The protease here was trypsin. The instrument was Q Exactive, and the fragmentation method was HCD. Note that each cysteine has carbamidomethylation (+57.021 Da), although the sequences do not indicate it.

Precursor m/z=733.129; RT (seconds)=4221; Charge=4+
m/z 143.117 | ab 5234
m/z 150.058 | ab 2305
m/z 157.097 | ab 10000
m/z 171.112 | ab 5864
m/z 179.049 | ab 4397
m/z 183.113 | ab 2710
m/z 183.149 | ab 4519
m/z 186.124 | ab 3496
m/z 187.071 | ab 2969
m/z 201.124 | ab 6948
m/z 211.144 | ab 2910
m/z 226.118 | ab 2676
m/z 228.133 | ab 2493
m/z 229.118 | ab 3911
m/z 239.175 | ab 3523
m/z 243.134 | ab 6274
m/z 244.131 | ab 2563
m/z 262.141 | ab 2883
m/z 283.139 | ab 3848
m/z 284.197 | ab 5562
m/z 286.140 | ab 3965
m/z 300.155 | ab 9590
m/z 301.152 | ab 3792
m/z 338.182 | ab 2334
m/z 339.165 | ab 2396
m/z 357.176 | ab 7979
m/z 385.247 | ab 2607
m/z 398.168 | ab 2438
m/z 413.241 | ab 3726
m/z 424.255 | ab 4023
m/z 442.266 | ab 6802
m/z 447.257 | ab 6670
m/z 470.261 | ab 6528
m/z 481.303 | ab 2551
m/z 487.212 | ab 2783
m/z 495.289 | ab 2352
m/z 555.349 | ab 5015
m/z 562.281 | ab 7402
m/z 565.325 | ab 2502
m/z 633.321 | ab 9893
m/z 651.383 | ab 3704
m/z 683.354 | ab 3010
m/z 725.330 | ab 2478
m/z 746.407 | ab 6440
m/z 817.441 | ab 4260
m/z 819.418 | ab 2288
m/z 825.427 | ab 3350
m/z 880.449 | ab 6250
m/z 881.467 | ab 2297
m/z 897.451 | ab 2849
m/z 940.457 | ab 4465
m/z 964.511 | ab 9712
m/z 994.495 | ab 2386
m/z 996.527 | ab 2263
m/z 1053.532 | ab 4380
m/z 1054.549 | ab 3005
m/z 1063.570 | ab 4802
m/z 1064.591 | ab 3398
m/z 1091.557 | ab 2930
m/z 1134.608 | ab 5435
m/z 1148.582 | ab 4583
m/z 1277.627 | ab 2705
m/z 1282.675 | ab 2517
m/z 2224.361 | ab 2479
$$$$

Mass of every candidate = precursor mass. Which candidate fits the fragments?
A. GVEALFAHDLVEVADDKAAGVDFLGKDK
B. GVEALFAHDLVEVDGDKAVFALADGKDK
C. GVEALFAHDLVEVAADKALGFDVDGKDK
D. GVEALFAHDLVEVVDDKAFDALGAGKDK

B

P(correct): 99%
Marked peaks:
m/z 143.117: internal AV-CO
m/z 157.097: b2
m/z 171.112: internal AV
m/z 186.124: internal GK
m/z 187.071: internal AD
m/z 201.124: internal VE-CO
m/z 229.118: internal VE
m/z 244.131: y2-H2O
m/z 262.141: y2
m/z 286.140: b3
m/z 300.155: internal VEA
m/z 301.152: internal GDK
m/z 339.165: b4-H2O
m/z 357.176: b4
m/z 413.241: internal VEAL
m/z 442.266: a5
m/z 447.257: y4
m/z 470.261: b5
m/z 562.281: y5
m/z 633.321: y6
m/z 746.407: y7
m/z 817.441: y8
m/z 825.427: b8
m/z 880.449: y17-H2O++
m/z 940.457: b9
m/z 964.511: y9
m/z 1053.532: b10
m/z 1063.570: y10
m/z 1134.608: y11
m/z 1148.582: y22-NH3++